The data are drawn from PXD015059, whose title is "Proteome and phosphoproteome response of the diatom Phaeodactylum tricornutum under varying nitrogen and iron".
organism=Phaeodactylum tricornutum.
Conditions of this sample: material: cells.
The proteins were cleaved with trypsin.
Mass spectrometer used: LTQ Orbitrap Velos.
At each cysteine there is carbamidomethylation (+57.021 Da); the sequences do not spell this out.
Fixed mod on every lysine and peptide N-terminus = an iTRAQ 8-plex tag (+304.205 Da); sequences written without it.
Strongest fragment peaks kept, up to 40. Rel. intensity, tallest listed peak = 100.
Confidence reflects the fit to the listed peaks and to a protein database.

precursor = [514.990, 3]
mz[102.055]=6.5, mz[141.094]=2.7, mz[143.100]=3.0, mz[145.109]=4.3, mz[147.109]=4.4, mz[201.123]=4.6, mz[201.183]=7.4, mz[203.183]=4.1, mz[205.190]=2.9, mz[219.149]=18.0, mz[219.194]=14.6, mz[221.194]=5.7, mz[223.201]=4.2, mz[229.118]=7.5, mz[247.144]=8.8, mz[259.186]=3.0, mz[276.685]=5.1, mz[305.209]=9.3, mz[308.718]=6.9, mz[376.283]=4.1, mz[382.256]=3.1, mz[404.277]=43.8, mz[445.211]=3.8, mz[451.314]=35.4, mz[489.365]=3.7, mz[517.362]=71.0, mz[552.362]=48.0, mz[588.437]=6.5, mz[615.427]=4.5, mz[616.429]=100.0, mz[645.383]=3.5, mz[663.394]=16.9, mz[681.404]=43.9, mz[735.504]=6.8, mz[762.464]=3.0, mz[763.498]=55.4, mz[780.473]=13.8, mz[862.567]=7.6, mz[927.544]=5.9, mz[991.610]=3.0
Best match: VLVFVETK
Confidence: 90%
Mods: only the fixed ones | Bonds covered: 7 of 7 | Source protein: Helicase C-terminal domain-containing protein (PTTT1_LOCUS5046, A0A8J9X348) | Precursor neutral mass: 1541.948 Da
Explained peaks:
mz[102.055]=6.5 "Imm-E", mz[141.094]=2.7 "?", mz[143.100]=3.0 "?", mz[145.109]=4.3 "?", mz[147.109]=4.4 "?", mz[201.123]=4.6 "int. VE-CO", mz[201.183]=7.4 "?", mz[203.183]=4.1 "?", mz[205.190]=2.9 "?", mz[219.149]=18.0 "int. VF-CO", mz[219.194]=14.6 "?", mz[221.194]=5.7 "?", mz[223.201]=4.2 "?", mz[229.118]=7.5 "int. VE", mz[247.144]=8.8 "int. VF", mz[259.186]=3.0 "?", mz[276.685]=5.1 "y2(2+)", mz[305.209]=9.3 "intact tag", mz[308.718]=6.9 "?", mz[376.283]=4.1 "a1", mz[382.256]=3.1 "?", mz[404.277]=43.8 "b1", mz[445.211]=3.8 "?", mz[451.314]=35.4 "y1", mz[489.365]=3.7 "a2", mz[517.362]=71.0 "b2", mz[552.362]=48.0 "y2", mz[588.437]=6.5 "a3", mz[615.427]=4.5 "?", mz[616.429]=100.0 "b3", mz[645.383]=3.5 "?", mz[663.394]=16.9 "y3-H2O", mz[681.404]=43.9 "y3", mz[735.504]=6.8 "a4", mz[762.464]=3.0 "y4-H2O", mz[763.498]=55.4 "b4", mz[780.473]=13.8 "y4", mz[862.567]=7.6 "b5", mz[927.544]=5.9 "y5", mz[991.610]=3.0 "b6"